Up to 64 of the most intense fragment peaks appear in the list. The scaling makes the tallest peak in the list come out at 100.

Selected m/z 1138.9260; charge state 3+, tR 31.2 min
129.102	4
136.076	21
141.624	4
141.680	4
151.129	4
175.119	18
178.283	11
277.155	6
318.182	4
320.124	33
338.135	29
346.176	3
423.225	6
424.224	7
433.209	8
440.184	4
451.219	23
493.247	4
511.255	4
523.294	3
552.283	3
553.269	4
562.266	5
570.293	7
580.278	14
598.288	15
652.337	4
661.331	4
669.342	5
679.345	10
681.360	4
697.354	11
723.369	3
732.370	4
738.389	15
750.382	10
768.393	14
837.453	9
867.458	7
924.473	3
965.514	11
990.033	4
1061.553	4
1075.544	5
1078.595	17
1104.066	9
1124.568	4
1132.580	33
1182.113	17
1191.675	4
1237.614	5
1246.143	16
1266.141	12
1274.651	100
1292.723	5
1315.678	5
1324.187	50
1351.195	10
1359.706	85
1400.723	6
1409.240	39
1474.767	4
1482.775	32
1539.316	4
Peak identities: 1274.651: y23++, 1359.706: y25++, 1324.187: y24++, 1409.240: y26++, 320.124: b3-H2O, 1132.580: y20++, 1482.775: y27++, 338.135: b3, 451.219: b4, 136.076: Y immonium, 175.119: y1, 1078.595: y9, 1182.113: y21++, 1246.143: y22++, 598.288: b5, 738.389: y6, 580.278: b5-H2O, 768.393: b7, 1266.141: y23-NH3++, 697.354: b6, 965.514: y8, 1351.195: y25-NH3++, 750.382: b7-H2O, 679.345: b6-H2O, 837.453: y7, 1104.066: y19++, 433.209: b4-H2O, 570.293: a5, 424.224: internal-YLF, 867.458: b8, 423.225: a4, 277.155: y4++, 1400.723: y26-NH3++, 1292.723: y11, 1315.678: y24-NH3++, 1191.675: y10, 1539.316: y28++, 681.360: y5, 318.182: internal-FVA, 511.255: internal-SYLF, 924.473: b9
Proposed sequence: SSYLFVAVGQVGGAC[Carbamidomethyl]RDVQQTILQVGQYSKR
ID confidence: 99%
Runners-up: none
Explained intensity: 88% | Bond coverage: 19 of 30 | Protein's organism: Mus musculus | Order not shown by the fragments: S1-Y3, G13-Q20, Y28-K30

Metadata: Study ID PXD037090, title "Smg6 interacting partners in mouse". Sampled organism(s): Mus musculus. Experimental condition: material: chromatoid body from testis; genotype: control (Smg6 floxed, Ngn3-Cre negative); extract: DDX4 immunoprecipitation (chromatoid body isolation). The sample was digested using trypsin. Mass spectrometer: LTQ Orbitrap Elite. Fragmentation method: HCD.